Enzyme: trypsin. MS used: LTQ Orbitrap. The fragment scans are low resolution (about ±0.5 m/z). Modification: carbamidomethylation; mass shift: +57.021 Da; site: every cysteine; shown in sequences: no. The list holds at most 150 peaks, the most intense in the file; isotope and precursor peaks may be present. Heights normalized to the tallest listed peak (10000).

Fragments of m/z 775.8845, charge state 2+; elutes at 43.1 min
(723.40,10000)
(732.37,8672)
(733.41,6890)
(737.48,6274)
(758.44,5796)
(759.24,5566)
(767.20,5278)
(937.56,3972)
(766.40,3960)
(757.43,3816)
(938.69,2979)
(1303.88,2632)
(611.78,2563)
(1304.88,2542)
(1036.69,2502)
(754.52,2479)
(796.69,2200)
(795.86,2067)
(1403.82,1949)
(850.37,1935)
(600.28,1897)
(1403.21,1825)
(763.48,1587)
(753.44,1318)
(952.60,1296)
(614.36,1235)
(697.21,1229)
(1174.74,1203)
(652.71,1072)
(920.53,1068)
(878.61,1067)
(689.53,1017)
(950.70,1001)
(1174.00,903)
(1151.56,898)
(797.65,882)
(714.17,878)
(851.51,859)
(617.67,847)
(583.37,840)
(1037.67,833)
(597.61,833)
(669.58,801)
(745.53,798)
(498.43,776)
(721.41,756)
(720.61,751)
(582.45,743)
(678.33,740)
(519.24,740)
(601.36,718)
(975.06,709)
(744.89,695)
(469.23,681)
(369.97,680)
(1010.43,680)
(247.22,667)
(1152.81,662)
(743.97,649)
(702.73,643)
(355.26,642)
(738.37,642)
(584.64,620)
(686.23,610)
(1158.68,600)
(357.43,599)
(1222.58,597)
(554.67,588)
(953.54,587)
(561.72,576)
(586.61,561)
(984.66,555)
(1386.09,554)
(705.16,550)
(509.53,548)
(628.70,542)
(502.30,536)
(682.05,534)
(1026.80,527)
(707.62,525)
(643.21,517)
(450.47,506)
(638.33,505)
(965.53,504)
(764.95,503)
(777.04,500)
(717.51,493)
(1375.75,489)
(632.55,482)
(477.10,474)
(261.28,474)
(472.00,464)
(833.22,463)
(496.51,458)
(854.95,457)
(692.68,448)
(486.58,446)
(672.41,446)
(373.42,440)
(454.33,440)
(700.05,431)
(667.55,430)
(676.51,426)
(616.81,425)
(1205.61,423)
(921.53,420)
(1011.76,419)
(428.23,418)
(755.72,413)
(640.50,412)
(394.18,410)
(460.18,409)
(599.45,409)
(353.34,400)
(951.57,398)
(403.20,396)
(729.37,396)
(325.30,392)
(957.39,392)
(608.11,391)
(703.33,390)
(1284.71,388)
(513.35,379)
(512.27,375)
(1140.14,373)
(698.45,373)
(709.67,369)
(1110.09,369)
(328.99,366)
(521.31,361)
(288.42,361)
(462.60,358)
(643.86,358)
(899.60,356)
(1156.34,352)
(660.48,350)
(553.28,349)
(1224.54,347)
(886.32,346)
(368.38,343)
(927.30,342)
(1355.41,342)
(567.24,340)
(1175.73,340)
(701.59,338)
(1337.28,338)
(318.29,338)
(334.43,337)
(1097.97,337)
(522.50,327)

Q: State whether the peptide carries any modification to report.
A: Yes, report a heavy SILAC label on R15.

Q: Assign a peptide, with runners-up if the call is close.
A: AAADADVSLHNFSAR[Label:13C(6)]
Confidence: 99%

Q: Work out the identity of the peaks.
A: 583.37 is y5-NH3 | 600.28 is y5 | 601.36 is y5 M+1 | 611.78 is y11++ | 614.36 is b7 | 669.58 is y12++ | 737.48 is y6 | 738.37 is y6 M+1 | 767.20 is prec-H2O++ | 850.37 is y7 | 851.51 is y7 M+1 | 920.53 is y8-NH3 | 921.53 is y8-NH3 M+1 | 937.56 is y8 | 938.69 is y8 M+1 | 1036.69 is y9 | 1037.67 is y9 M+1 | 1151.56 is y10 | 1222.58 is y11

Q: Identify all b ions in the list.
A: b7.